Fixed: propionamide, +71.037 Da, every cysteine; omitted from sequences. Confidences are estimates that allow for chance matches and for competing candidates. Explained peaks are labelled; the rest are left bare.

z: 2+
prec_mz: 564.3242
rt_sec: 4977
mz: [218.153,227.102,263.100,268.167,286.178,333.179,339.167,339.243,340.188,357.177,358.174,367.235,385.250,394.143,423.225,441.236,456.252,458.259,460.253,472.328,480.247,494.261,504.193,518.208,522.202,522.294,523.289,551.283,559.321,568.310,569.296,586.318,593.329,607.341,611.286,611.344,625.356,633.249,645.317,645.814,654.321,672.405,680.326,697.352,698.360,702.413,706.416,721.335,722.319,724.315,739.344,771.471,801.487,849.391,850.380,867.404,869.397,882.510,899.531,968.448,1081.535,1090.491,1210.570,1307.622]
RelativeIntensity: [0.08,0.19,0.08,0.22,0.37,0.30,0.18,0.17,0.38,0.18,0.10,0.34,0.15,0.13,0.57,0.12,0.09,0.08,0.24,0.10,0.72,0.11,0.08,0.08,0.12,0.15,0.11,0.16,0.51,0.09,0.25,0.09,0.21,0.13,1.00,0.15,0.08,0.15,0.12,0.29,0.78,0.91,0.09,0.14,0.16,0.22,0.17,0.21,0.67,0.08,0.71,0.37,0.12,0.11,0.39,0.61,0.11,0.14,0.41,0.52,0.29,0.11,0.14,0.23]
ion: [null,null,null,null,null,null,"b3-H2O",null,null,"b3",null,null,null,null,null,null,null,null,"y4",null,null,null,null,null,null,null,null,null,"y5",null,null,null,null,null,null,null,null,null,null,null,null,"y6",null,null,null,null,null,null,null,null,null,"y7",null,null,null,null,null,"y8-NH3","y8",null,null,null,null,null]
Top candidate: EVQVLVLDGR - 99%
Modifications: none
Elemental formula: C49H86N14O16
Monoisotopic mass: 1126.6346 Da
Error: -0.7 ppm
Protein match: Large ribosomal subunit protein uL13 (RPL13A, P40429)
Location: 3-12
Protein's organism: Homo sapiens
Residues the ladder does not order: E1-V2, L7-R10

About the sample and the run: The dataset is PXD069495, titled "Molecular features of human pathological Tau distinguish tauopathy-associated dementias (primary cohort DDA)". Sample from Homo sapiens. The sample: material: cerebral cortex; clinical group: chronic traumatic encephalopathy; extract: sarkosyl-insoluble fraction. Digestion: trypsin. The mass spectrometer was timsTOF Pro.